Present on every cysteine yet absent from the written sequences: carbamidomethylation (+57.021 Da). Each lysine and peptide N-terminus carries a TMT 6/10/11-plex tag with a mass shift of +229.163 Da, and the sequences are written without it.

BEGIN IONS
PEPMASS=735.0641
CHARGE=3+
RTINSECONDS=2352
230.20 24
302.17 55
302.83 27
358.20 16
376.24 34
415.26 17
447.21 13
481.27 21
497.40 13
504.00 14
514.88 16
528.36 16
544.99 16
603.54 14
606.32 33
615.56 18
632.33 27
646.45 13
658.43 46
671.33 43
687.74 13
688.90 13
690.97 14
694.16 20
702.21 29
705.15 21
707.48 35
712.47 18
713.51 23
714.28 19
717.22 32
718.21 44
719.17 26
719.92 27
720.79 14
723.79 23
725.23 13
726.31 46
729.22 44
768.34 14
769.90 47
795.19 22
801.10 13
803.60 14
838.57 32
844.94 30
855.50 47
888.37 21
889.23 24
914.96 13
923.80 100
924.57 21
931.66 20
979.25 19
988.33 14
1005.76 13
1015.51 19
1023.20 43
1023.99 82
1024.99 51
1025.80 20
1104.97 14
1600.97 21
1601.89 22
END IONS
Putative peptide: QGISWSPEEIEDARK
ID confidence: confident
Next best: none
Calculated monoisotopic mass: 2202.1686 Da
Mass error: +0.8 ppm
Intensity explained: 32%
Bond coverage: 9 of 14
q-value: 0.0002
Source protein: Zinc fingers and homeoboxes protein 3 (Zhx3, Q8C0Q2)
Location: 355-369
Organism: Mus musculus
Order taken from the database: P7-E11, A13-R14
Fragment ions:
302.17	y3 2+
358.20	b1
376.24	y1
415.26	b2
528.36	b3
603.54	y3
615.56	b4
658.43	y9 2+
702.21	y10 2+
718.21	y4
719.17	y4 isotope
729.22	precursor-H2O 3+
795.19	y11 2+
801.10	b12 2+
838.57	y12 2+
888.37	b6
923.80	y14 2+

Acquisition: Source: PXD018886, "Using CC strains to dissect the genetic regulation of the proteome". The sample under study is from Mus musculus. Proteolytic enzyme: trypsin. Fragmentation by CID; spectra measured on Orbitrap Fusion Lumos. The fragment scans are low resolution (about ±0.5 m/z).